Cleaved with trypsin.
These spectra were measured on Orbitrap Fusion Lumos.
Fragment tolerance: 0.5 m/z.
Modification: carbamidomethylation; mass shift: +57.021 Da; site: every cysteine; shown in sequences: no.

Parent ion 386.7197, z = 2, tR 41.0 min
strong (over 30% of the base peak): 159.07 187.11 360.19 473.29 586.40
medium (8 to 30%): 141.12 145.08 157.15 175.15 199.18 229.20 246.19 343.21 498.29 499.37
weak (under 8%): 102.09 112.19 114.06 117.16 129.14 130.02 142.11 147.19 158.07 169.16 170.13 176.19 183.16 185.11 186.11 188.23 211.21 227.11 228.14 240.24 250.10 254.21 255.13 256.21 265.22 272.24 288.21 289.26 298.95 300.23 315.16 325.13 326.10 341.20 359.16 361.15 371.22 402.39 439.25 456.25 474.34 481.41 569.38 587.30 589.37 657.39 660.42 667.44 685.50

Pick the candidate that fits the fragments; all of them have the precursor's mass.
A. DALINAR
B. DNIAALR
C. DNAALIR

(A)
Matched ions (b and y): 8 for A, 6 for B and 4 for C.

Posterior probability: 0.99
Peak labels:
* 157.15 = y1-H2O
* 159.07 = a2
* 169.16 = b2-H2O
* 175.15 = y1
* 187.11 = b2
* 228.14 = y2-H2O
* 229.20 = y2-NH3
* 246.19 = y2
* 272.24 = a3
* 300.23 = b3
* 343.21 = y3-NH3
* 360.19 = y3
* 361.15 = y3 13C
* 456.25 = y4-NH3
* 473.29 = y4
* 474.34 = y4 13C
* 499.37 = a5
* 586.40 = y5
* 587.30 = y5 13C